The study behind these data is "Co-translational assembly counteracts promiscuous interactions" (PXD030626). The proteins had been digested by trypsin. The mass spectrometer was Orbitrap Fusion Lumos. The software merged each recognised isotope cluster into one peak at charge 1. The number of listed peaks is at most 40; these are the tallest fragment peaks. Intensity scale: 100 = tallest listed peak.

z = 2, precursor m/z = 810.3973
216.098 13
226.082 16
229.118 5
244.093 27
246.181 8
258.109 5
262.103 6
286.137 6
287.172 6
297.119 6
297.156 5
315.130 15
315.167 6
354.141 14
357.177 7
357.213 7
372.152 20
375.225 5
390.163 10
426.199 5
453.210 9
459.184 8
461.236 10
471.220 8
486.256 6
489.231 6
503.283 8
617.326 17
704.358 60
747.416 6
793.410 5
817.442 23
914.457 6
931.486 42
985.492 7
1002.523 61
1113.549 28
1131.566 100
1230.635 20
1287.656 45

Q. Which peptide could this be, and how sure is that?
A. SSSAGVEANISNQEVK
Confidence: confident
Next best: none

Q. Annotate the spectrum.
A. 246.181 -> y2, 375.225 -> y3, 503.283 -> y4, 617.326 -> y5, 704.358 -> y6, 817.442 -> y7, 931.486 -> y8, 1002.523 -> y9, 1131.566 -> y10, 1230.635 -> y11, 1287.656 -> y12, 262.103 -> b3, 390.163 -> b5, 489.231 -> b6, 357.213 -> y3-H2O, 486.256 -> y4-NH3, 914.457 -> y8-NH3, 985.492 -> y9-NH3, 1113.549 -> y10-H2O, 244.093 -> b3-H2O, 315.130 -> b4-H2O, 372.152 -> b5-H2O, 471.220 -> b6-H2O, 461.236 -> a6, 216.098 -> internal SAG, 229.118 -> internal VE, 258.109 -> internal QE, 297.156 -> internal NIS-H2O, 315.167 -> internal NIS, 357.177 -> internal QEV, 459.184 -> internal SNQE